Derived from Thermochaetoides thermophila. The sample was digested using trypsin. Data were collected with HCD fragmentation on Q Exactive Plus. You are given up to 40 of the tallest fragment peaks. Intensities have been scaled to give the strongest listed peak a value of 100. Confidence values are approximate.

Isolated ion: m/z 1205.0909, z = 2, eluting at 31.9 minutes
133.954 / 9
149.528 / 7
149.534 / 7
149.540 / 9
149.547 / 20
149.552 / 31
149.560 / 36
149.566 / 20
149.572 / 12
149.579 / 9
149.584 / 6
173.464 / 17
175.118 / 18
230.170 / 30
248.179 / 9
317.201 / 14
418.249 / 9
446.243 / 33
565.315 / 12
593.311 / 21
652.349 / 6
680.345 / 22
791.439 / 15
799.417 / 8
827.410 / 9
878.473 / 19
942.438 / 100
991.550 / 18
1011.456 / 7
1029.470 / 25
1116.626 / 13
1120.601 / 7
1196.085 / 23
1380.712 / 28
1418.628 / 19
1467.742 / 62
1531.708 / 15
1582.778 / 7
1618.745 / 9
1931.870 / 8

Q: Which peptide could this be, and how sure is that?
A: [TMT6plex]-SEFSFDSPYEISPYATLAR
Posterior probability: 0.99

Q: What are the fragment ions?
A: b6 at 942.44, y13 at 1467.74, b2 at 446.24, whole tag at 230.17, y12 at 1380.71, b7 at 1029.47, precursor-H2O++ at 1196.09, b4 at 680.35, b3 at 593.31, y8 at 878.47, b10 at 1418.63, y1 at 175.12, y9 at 991.55, b11 at 1531.71, y7 at 791.44, b1 at 317.20, a3 at 565.32, b5 at 827.41, a2 at 418.25, b12 at 1618.75, b15-H2O at 1931.87, a5 at 799.42, b7-H2O at 1011.46, y10 at 1120.60, y14 at 1582.78, a4 at 652.35

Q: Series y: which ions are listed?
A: y1, y7, y8, y9, y10, y12, y13 and y14.

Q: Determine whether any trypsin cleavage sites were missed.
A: It has none.

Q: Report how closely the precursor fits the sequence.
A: The error is -2.8 ppm, given a calculated m/z of 1205.0942.

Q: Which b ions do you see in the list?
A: b1, b2, b3, b4, b5, b6, b7, b10, b11 and b12.